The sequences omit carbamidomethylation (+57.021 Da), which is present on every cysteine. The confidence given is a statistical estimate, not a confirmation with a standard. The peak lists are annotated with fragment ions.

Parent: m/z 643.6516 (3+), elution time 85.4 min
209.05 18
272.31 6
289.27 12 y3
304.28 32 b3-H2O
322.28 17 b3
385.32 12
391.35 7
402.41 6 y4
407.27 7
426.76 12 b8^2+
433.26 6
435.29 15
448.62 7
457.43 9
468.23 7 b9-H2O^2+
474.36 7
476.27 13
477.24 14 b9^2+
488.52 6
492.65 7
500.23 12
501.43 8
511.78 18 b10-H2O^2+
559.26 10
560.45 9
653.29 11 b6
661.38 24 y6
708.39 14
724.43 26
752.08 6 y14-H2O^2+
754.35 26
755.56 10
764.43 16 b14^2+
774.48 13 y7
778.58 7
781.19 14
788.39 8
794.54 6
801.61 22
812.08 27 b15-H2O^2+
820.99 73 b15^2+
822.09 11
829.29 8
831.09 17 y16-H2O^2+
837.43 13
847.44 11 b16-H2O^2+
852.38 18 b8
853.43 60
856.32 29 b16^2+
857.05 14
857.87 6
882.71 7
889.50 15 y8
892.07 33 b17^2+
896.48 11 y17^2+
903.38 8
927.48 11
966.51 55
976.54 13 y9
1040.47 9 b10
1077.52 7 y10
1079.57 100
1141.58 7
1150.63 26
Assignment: HIASEDQATSDLCVIAAK, 99%
Calculated monoisotopic mass: 1927.9309 Da; Error: +1.1 ppm; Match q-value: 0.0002; Observed mass: 1927.933 Da; Order not fixed by the main ion series: I2-A3, S4-D6, Q7-A8, C13-V14

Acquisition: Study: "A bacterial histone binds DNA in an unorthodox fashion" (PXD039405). The peptides come from proteins digested with trypsin. Fragmentation was carried out by CID. Fragment masses are of low resolution, good to about 0.5 m/z.